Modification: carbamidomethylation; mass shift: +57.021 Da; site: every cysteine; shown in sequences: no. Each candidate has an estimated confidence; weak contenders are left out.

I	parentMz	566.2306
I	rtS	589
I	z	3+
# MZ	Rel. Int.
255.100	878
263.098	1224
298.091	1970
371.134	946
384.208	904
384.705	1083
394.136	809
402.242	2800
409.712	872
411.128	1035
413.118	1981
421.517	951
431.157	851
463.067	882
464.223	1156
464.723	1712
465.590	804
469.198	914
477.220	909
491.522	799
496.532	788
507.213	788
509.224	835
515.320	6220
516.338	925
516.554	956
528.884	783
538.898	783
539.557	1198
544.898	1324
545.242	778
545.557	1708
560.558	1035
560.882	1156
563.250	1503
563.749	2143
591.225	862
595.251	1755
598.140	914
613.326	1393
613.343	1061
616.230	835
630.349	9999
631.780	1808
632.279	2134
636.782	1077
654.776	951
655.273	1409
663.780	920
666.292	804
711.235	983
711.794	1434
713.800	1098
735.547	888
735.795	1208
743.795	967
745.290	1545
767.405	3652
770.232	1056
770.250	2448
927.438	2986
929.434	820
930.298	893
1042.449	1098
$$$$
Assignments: int(CH) 298.091 | b3 371.134 | y6++ 384.208 | y3 402.242 | int(DCH) 413.118 | y7++ 464.223 | y4 515.320 | precursor-CH4SO+++ 544.898 | precursor-NH3+++ 560.558 | y9-CH4SO++ 563.250 | b5-CH4SO 591.225 | y9++ 595.251 | y5-NH3 613.326 | y5 630.349 | y10-CH4SO++ 631.780 | y10-CH4SO++ M+1 632.279 | y10-H2O++ 654.776 | y10-NH3++ 655.273 | y10++ 663.780 | y11-CH4SO++ 711.794 | y11++ 743.795 | y6 767.405 | b6 770.250 | y7 927.438
Proposed peptide: N[-17.0265]LCHM[+15.9949]DCHDLLNR - fair
Neutral mass: 1695.670 Da

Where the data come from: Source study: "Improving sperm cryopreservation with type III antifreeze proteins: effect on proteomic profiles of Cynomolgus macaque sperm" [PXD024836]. Experimental condition: organism: Macaca fascicularis; material: sperm. Proteolysis: trypsin. These spectra were measured on timsTOF Pro.